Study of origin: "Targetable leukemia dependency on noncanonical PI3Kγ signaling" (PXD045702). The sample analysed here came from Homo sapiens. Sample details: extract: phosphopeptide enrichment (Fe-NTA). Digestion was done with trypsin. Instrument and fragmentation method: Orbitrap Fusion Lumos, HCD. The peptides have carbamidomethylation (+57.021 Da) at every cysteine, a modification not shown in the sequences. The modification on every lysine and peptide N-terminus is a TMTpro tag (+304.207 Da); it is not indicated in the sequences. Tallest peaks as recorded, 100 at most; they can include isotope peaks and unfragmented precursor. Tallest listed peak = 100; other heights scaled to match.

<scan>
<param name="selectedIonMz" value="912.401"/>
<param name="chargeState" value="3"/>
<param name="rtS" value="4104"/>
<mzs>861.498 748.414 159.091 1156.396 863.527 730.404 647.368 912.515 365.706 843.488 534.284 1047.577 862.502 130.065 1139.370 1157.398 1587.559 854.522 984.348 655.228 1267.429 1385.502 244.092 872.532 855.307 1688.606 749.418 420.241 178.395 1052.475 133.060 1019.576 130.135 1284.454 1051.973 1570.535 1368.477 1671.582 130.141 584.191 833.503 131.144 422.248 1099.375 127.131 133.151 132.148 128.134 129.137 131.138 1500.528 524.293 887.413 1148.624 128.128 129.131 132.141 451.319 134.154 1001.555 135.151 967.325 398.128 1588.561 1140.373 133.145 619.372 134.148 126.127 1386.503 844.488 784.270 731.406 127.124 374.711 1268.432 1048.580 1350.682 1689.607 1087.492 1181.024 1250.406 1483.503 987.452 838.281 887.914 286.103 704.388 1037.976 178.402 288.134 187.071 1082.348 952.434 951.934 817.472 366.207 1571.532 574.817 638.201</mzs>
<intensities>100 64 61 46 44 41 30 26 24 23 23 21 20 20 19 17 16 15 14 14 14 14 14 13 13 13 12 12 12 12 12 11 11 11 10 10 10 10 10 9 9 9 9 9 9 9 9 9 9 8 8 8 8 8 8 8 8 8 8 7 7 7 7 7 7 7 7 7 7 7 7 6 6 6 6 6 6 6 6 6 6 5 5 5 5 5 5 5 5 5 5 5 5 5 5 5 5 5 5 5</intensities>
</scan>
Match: no reliable match
Precursor neutral mass: 2734.181 Da